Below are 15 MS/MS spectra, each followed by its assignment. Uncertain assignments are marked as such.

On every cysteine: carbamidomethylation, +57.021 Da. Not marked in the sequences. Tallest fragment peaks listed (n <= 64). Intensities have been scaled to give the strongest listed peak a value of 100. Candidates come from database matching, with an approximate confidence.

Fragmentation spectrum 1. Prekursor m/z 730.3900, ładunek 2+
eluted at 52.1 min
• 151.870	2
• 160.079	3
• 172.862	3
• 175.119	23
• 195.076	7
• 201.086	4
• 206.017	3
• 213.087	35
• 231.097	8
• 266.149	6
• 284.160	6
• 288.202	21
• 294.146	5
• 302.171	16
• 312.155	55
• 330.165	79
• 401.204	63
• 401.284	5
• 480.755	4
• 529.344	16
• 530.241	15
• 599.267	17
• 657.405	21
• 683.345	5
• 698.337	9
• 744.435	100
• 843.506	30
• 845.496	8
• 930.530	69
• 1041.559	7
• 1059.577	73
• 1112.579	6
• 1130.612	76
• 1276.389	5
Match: [+42.0106]-STVAESVSQQILR
Certainty: near certain, 99%
Elemental formula: C61H106N18O23; Precursor mass error: -1.6 ppm; Intensity explained: 92%
Fragment matches: y6 at 744.435, b3 at 330.165, y10 at 1130.612, y9 at 1059.577, y8 at 930.530, b4 at 401.204, b3-H2O at 312.155, b2-H2O at 213.087, y7 at 843.506, y1 at 175.119, y5 at 657.405, y2 at 288.202, b6-H2O at 599.267, y4 at 529.344, a3 at 302.171, b5 at 530.241, b7-H2O at 698.337, b2 at 231.097, y9-H2O at 1041.559, y3 at 401.284, internal AE at 201.086

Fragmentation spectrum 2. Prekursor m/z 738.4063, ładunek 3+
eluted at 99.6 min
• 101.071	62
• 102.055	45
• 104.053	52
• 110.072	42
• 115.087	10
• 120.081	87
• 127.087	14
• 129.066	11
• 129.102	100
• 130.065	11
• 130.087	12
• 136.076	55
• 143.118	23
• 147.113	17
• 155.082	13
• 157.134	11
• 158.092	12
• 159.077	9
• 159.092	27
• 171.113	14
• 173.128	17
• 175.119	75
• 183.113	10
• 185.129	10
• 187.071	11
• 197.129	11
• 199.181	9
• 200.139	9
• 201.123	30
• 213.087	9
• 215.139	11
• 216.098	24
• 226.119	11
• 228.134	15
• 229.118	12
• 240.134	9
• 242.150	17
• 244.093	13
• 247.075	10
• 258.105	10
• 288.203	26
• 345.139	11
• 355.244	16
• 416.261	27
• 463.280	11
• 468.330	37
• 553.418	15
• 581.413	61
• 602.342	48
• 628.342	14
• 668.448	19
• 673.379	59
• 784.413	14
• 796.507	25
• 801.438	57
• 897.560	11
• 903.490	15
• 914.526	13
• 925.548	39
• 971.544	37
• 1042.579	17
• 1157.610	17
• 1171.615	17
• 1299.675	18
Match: RVVLLSQEMDAGLQAWQLR
Certainty: very likely, 90%
Elemental formula: C97H161N29O28S; Precursor mass error: +8.3 ppm; Intensity explained: 72%
Fragment matches: b2-NH3²⁺ at 120.081, y1 at 175.119, imm Q at 101.071, b5 at 581.413, y5 at 673.379, y6 at 801.438, imm M at 104.053, y4 at 602.342, imm E at 102.055, b8 at 925.548, y8 at 971.544, b4 at 468.330, internal LS at 201.123, imm W at 159.092, y3 at 416.261, y2 at 288.203, b7 at 796.507, internal SQ at 216.098, internal GL-CO at 143.118, b6 at 668.448, b12 at 1299.675, b10 at 1171.615, internal LS-CO at 173.128, y10 at 1157.610, internal LQ at 242.150, y9 at 1042.579, b3 at 355.244, a5 at 553.418, y6-NH3 at 784.413, internal GL at 171.113, internal DAG at 244.093, y7 at 914.526, y1-NH3 at 158.092, internal AG at 129.066, internal SQE at 345.139, internal DA at 187.071, b8²⁺ at 463.280, internal MD at 247.075, internal LS-H2O at 183.113, internal DA-CO at 159.077

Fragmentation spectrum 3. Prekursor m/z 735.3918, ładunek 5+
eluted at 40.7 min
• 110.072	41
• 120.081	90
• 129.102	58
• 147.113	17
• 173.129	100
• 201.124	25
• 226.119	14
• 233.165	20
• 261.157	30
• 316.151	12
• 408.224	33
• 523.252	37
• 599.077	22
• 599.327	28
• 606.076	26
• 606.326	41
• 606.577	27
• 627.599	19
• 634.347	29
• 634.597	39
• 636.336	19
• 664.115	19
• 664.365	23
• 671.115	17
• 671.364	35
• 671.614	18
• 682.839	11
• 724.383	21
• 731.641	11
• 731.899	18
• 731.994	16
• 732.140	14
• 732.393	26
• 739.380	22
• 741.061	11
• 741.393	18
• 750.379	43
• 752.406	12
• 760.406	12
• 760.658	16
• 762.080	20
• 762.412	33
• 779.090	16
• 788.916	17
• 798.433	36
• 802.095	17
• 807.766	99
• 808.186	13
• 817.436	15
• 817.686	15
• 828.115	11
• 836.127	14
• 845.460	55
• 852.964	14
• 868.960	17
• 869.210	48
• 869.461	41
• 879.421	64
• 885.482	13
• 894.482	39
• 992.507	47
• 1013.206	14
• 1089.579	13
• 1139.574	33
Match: SLDEHYHIRVNLVKTIHDLHLFIENIDFNK
Certainty: near certain, 99%
Elemental formula: C168H258N46O47; Precursor mass error: +0.4 ppm; Intensity explained: 56%
Fragment matches: a2 at 173.129, b20³⁺ at 807.766, imm F at 120.081, y7 at 879.421, y1-H2O at 129.102, b21³⁺ at 845.460, y8 at 992.507, y6 at 750.379, imm H at 110.072, b22³⁺ at 894.482, y4 at 523.252, y9 at 1139.574, y3 at 408.224, b19³⁺ isotope at 762.412, y2 at 261.157, b2 at 201.124, b12²⁺ at 739.380, b18³⁺ at 724.383, b19³⁺ at 762.080, y5 at 636.336, b13²⁺ at 788.916, y1 at 147.113, precursor-NH3⁵⁺ at 731.994, b25³⁺ at 1013.206, b14²⁺ at 852.964, b3 at 316.151, b11²⁺ at 682.839

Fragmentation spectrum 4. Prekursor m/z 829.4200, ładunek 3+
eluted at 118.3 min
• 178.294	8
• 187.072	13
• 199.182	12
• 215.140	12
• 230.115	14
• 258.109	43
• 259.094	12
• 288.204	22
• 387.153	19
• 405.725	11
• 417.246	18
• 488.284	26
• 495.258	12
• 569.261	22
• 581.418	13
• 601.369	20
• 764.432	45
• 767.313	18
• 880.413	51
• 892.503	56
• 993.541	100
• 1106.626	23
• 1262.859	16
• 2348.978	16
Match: EPGEADPAIQEELITQYLAELR isolated at M+1
Certainty: toss-up, 50%
Lower-ranked matches: EPGEADPAIQ[+0.9840]EELITQYLAELR (toss-up, 40%)
Either deamidation, or the instrument picked a heavier isotope.
Fragment matches for the first candidate: y8 at 993.541, b9 at 880.413, y6 at 764.432, internal QE at 258.109, y4 at 488.284, y9 at 1106.626, y2 at 288.204, y5 at 601.369, internal QEE at 387.153, y3 at 417.246, internal TQ at 230.115, internal GE at 187.072, internal IT at 215.140, internal EE at 259.094

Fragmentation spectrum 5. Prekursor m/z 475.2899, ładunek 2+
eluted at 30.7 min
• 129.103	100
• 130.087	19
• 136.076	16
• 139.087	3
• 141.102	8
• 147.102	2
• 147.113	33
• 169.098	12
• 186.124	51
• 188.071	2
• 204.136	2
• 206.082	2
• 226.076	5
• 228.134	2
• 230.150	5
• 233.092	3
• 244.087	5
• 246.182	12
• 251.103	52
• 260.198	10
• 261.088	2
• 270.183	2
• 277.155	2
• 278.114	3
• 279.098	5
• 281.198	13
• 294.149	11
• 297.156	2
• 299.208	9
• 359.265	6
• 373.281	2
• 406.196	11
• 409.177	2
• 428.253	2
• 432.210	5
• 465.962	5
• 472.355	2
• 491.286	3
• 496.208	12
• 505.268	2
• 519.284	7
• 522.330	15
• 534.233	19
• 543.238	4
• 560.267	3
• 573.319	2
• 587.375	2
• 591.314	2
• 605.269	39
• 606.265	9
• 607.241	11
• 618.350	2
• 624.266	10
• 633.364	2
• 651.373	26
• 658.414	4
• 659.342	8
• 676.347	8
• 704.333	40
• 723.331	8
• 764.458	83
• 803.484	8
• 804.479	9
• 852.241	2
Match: GKLEYLVK
Certainty: near certain, 99%
Elemental formula: C45H76N10O12; Precursor mass error: +0.9 ppm; Intensity explained: 55%
Fragment matches: y1-H2O at 129.103, y6 at 764.458, b2 at 186.124, y1 at 147.113, y5 at 651.373, y1-NH3 at 130.087, imm Y at 136.076, y4 at 522.330, b3-H2O at 281.198, y2 at 246.182, b2-NH3 at 169.098, internal LEY at 406.196, b3 at 299.208, internal LEYL at 519.284, y3 at 359.265, y5-H2O at 633.364, internal EYLV at 505.268, b5 at 591.314, b4 at 428.253

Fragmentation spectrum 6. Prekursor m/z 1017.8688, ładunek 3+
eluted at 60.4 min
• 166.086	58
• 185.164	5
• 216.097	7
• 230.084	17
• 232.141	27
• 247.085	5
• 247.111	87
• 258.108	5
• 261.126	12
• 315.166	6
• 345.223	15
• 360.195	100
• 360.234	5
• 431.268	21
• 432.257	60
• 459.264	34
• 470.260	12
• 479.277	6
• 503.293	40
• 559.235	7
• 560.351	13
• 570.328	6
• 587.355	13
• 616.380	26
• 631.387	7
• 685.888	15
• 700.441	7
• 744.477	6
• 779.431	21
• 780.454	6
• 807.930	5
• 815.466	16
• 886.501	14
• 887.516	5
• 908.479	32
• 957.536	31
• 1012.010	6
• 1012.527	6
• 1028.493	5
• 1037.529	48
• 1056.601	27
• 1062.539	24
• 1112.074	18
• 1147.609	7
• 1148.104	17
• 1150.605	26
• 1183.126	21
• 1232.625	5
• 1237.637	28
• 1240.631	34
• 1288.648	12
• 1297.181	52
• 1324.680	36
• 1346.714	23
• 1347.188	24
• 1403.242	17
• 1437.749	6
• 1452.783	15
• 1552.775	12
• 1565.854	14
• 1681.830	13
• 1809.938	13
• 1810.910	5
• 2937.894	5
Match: KVM[+15.9949]LVIDAAVTNVEDLSSLEEYLASLGR
Certainty: very likely, 90%
Elemental formula: C133H223N33O46S; Precursor mass error: +0.0 ppm; Intensity explained: 61%
Fragment matches: internal VM[+15.9949]L at 360.195, internal VM[+15.9949] at 247.111, y4 at 432.257, y9 at 1037.529, y5 at 503.293, y12 at 1324.680, internal VM[+15.9949]LV at 459.264, y8 at 908.479, b9 at 957.536, y11 at 1237.637, b10 at 1056.601, y2 at 232.141, y10 at 1150.605, y6 at 616.380, y7 at 779.431, b7 at 815.466, b13²⁺ at 685.888, y3 at 345.223, b8 at 886.501, b5 at 587.355, y15 at 1681.830, internal M[+15.9949]L at 261.126, y14 at 1552.775, b6 at 700.441, internal TN at 216.097, b9²⁺ at 479.277, b5-NH3 at 570.328, internal VTN at 315.166, y13 at 1437.749, internal DAA at 258.108, b15²⁺ at 807.930

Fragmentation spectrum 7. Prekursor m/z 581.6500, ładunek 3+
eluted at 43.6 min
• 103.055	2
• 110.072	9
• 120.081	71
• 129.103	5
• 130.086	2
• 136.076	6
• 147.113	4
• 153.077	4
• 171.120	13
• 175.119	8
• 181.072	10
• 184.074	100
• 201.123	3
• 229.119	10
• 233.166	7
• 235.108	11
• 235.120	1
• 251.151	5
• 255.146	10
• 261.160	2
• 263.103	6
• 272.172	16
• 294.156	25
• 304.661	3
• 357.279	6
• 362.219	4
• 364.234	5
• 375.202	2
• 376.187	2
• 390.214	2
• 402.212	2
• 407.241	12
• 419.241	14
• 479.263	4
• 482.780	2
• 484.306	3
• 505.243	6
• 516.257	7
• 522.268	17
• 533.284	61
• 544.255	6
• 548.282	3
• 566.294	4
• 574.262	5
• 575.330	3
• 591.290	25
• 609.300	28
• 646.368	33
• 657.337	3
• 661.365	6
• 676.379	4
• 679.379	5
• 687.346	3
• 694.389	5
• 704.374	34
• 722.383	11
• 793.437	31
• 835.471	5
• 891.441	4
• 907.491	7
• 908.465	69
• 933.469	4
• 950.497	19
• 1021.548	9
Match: [+43.0058]-HLIDSLIDFLNFPR
Certainty: very likely, 90%
Elemental formula: C81H123N21O22; Precursor mass error: +7.5 ppm; Intensity explained: 72%
Fragment matches: imm F at 120.081, y7 at 908.465, y4 at 533.284, b6-H2O at 704.374, y5 at 646.368, y6 at 793.437, b5 at 609.300, b2 at 294.156, b5-H2O at 591.290, b8 at 950.497, b4 at 522.268, y2 at 272.172, y3 at 419.241, b3 at 407.241, internal DF-CO at 235.108, b6 at 722.383, b1 at 181.072, y2-NH3 at 255.146, internal ID at 229.119, y8 at 1021.548, imm H at 110.072, y1 at 175.119, y4-NH3 at 516.257, internal FL-CO at 233.166, internal DF at 263.103, b7 at 835.471, a6 at 694.389, a1 at 153.077, y7-NH3 at 891.441, internal SL at 201.123, y3-NH3 at 402.212, internal FL at 261.160, internal IDF at 376.187, internal FLN at 375.202

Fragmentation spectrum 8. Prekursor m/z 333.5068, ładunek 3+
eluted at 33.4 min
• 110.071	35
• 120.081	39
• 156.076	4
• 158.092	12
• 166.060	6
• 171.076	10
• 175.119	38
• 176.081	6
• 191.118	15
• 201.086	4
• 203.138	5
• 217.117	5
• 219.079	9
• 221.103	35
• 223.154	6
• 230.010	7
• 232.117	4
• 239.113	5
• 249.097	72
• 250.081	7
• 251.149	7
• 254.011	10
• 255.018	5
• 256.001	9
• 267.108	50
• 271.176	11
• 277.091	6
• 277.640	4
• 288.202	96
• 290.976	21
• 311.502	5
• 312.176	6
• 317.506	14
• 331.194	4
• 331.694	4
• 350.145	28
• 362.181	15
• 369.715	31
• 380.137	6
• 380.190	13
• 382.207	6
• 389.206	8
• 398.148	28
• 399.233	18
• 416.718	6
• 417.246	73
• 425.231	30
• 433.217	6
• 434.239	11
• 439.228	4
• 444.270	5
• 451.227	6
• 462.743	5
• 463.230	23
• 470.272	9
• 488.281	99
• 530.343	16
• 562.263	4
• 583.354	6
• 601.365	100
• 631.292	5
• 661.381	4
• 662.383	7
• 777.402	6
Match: MEHLAQ[+0.9840]LR
Certainty: near certain, 99%
Elemental formula: C42H71N13O13S; Precursor mass error: -2.9 ppm; Intensity explained: 67%
Fragment matches: y5 at 601.365, y4 at 488.281, y2 at 288.202, y3 at 417.246, internal EH-H2O at 249.097, internal EH at 267.108, y1 at 175.119, imm H at 110.071, y6²⁺ at 369.715, y7-H2O²⁺ at 425.231, b3 at 398.148, y3-H2O at 399.233, internal EHL-H2O at 362.181, internal EHL at 380.190, y1-NH3 at 158.092, y7²⁺ at 434.239, y2-NH3 at 271.176, y4-H2O at 470.272, internal HL at 251.149, internal EHLA at 451.227, b3-H2O at 380.137, internal HL-CO at 223.154, internal EH-CO at 239.113, internal AQ[+0.9840] at 201.086

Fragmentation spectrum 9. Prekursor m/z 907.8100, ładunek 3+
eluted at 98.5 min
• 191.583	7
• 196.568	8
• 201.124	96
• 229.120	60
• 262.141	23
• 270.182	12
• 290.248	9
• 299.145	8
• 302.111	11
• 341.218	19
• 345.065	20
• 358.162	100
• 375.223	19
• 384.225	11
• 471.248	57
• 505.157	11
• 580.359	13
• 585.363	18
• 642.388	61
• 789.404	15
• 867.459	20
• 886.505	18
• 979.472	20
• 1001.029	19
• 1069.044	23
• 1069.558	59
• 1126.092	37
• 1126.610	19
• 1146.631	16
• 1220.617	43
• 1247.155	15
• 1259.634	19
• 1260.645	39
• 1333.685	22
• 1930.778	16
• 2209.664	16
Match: DIEIIHEELQ[+0.9840]LKDEEMIGPIIDK
Certainty: toss-up, 50%
Lower-ranked matches: DIEIIHEELQLKDEEMIGPIIDK isolated at M+1 (toss-up, 45%)
Either deamidation, or the instrument picked a heavier isotope.
Fragment matches for the first candidate: b3 at 358.162, a2 at 201.124, y6 at 642.388, b2 at 229.120, y18²⁺ at 1069.558, b4 at 471.248, y19²⁺ at 1126.092, b18²⁺ at 1069.044, y2 at 262.141, b8 at 979.472, y17²⁺ at 1001.029, y3 at 375.223, y11 at 1259.634, y8 at 886.505, y5 at 585.363, y21²⁺ at 1247.155, b13²⁺ at 789.404

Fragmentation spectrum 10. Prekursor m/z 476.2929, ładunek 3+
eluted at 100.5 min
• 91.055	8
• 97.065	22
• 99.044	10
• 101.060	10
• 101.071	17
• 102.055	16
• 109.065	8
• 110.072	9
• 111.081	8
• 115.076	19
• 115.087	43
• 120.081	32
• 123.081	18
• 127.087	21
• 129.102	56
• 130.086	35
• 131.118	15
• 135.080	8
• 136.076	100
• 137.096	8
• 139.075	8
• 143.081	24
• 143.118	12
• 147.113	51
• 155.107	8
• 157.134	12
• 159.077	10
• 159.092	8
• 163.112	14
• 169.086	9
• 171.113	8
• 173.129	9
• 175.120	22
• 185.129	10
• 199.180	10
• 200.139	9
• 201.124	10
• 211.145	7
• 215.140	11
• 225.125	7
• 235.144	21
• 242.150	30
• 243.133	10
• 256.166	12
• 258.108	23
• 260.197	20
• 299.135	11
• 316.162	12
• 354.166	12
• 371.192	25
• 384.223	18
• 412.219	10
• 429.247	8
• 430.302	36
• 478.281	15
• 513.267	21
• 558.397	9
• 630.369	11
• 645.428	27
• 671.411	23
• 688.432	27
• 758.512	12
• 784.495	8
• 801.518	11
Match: AALQELLSK[+43.0058]GLIK
Certainty: likely, 65%
Lower-ranked matches: [+43.0058]-AALQELLSKGLIK (long shot, 35%)
The peaks do not settle the modification site.
Fragment matches for the first candidate: y1-H2O at 129.102, y1 at 147.113, a2 at 115.087, y4 at 430.302, y1-NH3 at 130.086, y6 at 688.432, internal LQE at 371.192, b2 at 143.081, y6-NH3 at 671.411, b5 at 513.267, y2 at 260.197, b4 at 384.223, imm Q at 101.071, imm E at 102.055, b3 at 256.166, internal SK[+43.0058]G at 316.162, y7 at 801.518, internal LSK[+43.0058]G at 429.247, y7-NH3 at 784.495

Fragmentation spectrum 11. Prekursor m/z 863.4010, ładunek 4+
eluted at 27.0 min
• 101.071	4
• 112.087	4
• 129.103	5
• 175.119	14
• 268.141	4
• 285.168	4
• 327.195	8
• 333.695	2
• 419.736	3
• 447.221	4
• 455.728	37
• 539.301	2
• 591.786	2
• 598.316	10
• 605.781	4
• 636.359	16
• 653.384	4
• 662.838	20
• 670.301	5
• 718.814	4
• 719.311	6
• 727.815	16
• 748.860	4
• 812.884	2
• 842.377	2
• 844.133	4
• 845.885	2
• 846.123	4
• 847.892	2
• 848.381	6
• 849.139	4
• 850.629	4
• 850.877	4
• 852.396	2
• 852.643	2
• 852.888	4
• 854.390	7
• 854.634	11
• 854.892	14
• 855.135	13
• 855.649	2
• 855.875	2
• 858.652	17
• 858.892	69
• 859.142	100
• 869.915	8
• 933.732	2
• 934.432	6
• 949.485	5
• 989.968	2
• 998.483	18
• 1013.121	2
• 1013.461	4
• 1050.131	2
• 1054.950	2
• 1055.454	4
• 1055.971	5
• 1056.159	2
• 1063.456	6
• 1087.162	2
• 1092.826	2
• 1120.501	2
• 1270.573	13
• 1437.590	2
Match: QRQPREDGNEEDKENQGDETQGQQPPQRR isolated at M+1
Certainty: very likely, 90%
Elemental formula: C135H217N51O56; Intensity explained: 78%
Fragment matches: precursor-NH3⁴⁺ isotope at 859.142, precursor-NH3⁴⁺ at 858.892, b7²⁺ at 455.728, y11²⁺ at 662.838, y17²⁺ at 998.483, precursor-H2O⁴⁺ at 858.652, b12²⁺ at 727.815, y5-NH3 at 636.359, y1 at 175.119, y22²⁺ at 1270.573, y10²⁺ at 598.316, y5²⁺ at 327.195, y15²⁺ at 869.915, b18²⁺ at 1063.456, y16²⁺ at 934.432, b12-H2O²⁺ isotope at 719.311, y8-NH3 at 949.485, b11²⁺ at 670.301, b10²⁺ at 605.781, y13²⁺ at 748.860, b2 at 285.168, b18-NH3²⁺ isotope at 1055.454, a1 at 101.071, y5 at 653.384, b12-H2O²⁺ at 718.814, b2-NH3 at 268.141, imm R-NH3 at 112.087, y26³⁺ isotope at 1013.461, b5²⁺ at 333.695, y17-NH3²⁺ at 989.968, y4-NH3 at 539.301, b18-NH3²⁺ at 1054.950, y14²⁺ at 812.884, b12-NH3 at 1437.590, y26³⁺ at 1013.121

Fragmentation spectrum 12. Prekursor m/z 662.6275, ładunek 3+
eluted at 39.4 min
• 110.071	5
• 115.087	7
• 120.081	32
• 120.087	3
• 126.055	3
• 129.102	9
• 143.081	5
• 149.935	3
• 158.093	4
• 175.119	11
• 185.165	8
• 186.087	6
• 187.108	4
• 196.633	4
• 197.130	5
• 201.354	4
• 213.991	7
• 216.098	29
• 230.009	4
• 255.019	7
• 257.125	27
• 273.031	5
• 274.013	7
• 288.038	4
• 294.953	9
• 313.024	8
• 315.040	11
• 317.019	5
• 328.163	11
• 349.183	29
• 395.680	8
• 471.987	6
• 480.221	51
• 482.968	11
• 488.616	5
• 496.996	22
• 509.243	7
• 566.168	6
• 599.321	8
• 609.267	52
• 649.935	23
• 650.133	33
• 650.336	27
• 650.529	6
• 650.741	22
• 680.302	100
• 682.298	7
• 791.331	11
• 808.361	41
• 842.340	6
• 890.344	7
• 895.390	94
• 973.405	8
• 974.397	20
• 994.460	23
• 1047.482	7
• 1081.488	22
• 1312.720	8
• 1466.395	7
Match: AANAAENDFSVSQAEMSSR isolated at M+1
Certainty: very likely, 90%
Elemental formula: C79H125N25O33S; Intensity explained: 62%
Fragment matches: y6 at 680.302, y8 at 895.390, y5 at 609.267, y4 at 480.221, y7 at 808.361, imm F at 120.081, y3 at 349.183, internal SQ at 216.098, b3 at 257.125, y9 at 994.460, y10 at 1081.488, b4 at 328.163, y1 at 175.119, y7-NH3 at 791.331, y7-H2O²⁺ at 395.680, b10-H2O at 973.405, a2 at 115.087, internal AN at 186.087, b2 at 143.081, internal SV at 187.108, y1-NH3 at 158.093

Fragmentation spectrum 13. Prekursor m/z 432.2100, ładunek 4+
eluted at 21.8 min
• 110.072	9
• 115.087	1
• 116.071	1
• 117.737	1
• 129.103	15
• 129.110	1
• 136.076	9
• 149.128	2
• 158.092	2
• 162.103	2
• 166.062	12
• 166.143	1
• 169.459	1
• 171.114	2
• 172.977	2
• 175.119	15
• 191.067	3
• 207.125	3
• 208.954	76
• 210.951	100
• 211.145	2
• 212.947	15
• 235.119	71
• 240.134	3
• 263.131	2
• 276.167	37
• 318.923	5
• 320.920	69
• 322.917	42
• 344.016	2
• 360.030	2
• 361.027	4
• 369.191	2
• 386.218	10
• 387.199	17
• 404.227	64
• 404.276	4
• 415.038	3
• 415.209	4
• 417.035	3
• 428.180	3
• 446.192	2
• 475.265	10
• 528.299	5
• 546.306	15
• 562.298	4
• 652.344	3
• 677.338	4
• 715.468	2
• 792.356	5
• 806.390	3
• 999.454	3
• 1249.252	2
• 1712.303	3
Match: PHPTLMEKDDSAQTR
Certainty: near certain, 99%
Elemental formula: C71H116N22O26S; Precursor mass error: -2.5 ppm; Intensity explained: 41%
Fragment matches: b2 at 235.119, y3 at 404.227, y2 at 276.167, y3-NH3 at 387.199, y1 at 175.119, b5 at 546.306, y4 at 475.265, y3-H2O at 386.218, imm H at 110.072, y7 at 792.356, b5-H2O at 528.299, y5 at 562.298, b4-H2O at 415.209, b6 at 677.338, a2 at 207.125, b7 at 806.390, y1-NH3 at 158.092, internal KDDS at 446.192

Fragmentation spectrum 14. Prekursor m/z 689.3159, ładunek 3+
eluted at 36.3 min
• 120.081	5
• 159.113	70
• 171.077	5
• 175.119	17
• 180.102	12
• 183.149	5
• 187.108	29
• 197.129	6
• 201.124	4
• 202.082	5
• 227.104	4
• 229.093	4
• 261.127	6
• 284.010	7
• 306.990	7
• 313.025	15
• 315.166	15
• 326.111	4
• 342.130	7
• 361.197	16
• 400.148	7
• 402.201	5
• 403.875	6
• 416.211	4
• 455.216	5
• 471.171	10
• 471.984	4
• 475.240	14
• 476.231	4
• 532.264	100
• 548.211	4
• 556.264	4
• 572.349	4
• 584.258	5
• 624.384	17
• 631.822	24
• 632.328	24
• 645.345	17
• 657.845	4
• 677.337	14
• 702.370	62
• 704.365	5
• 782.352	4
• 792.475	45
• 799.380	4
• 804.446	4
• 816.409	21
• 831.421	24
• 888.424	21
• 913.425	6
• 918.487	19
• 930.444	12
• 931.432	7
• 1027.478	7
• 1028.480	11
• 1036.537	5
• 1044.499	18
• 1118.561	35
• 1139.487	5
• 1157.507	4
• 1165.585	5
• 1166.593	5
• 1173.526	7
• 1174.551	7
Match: SVQSSNSTTENNNGLGNWR isolated at M+1
Certainty: very likely, 90%
Elemental formula: C82H129N29O34; Intensity explained: 52%
Fragment matches: y4 at 532.264, a2 at 159.113, y6 at 702.370, b2 at 187.108, y7 at 816.409, y9 at 1044.499, y5 at 645.345, y1 at 175.119, y2 at 361.197, b3 at 315.166, y3 at 475.240, y8 at 930.444, y9-NH3 isotope at 1028.480, y10 at 1173.526, y9-NH3 at 1027.478, y8-NH3 at 913.425, y16³⁺ at 584.258, b4 at 402.201, internal SN at 202.082, internal NN at 229.093, y7-NH3 at 799.380

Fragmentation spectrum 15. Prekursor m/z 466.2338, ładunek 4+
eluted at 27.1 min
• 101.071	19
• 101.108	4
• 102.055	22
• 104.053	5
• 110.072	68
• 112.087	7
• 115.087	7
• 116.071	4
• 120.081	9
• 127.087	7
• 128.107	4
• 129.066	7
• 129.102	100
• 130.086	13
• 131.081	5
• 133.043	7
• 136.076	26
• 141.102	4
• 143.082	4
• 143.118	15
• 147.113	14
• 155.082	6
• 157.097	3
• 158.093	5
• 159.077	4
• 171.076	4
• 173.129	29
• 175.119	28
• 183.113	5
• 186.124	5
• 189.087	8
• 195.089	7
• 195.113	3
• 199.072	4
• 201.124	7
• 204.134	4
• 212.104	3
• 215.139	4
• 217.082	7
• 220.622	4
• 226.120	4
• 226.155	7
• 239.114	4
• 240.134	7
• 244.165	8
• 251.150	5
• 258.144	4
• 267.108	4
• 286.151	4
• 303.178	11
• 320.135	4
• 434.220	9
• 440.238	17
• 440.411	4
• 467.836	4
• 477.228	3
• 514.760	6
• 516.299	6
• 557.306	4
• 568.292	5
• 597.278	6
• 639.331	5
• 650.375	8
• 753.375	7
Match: QAHKCEELLNAQHQR
Certainty: very likely, 90%
Elemental formula: C76H124N28O25S; Precursor mass error: +2.6 ppm; Intensity explained: 35%
Fragment matches: imm H at 110.072, y1 at 175.119, imm E at 102.055, a1 at 101.071, y3 at 440.238, y2 at 303.178, y14⁴⁺ at 434.220, imm C(cam) at 133.043, imm R-NH3 at 112.087, y6 at 753.375, y4 at 568.292, y5 at 639.331, y1-NH3 at 158.093, y2-NH3 at 286.151, y3²⁺ at 220.622, b3-NH3 at 320.135, imm K at 101.108

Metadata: Sample origin: Homo sapiens. Peptides were generated by digestion with trypsin. Method used for fragmentation: HCD.